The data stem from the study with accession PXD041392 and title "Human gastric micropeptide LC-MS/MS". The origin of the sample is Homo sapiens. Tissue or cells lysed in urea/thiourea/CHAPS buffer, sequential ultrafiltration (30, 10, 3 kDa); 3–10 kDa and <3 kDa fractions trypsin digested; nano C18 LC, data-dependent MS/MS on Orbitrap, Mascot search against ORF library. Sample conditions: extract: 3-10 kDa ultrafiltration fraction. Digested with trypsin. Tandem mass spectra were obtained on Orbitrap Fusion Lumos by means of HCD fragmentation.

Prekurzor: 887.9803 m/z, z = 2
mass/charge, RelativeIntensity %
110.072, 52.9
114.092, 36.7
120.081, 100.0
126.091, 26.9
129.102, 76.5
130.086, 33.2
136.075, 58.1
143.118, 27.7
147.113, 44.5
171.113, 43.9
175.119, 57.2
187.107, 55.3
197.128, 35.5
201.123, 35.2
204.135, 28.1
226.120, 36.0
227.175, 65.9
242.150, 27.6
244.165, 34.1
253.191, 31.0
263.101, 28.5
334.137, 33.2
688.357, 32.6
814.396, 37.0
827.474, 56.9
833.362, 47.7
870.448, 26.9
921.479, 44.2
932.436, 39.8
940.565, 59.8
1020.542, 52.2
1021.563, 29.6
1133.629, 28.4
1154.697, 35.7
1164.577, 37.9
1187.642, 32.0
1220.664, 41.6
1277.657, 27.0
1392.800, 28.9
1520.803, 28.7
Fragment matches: no ion series assigned
Peptide matches: no peptide assigned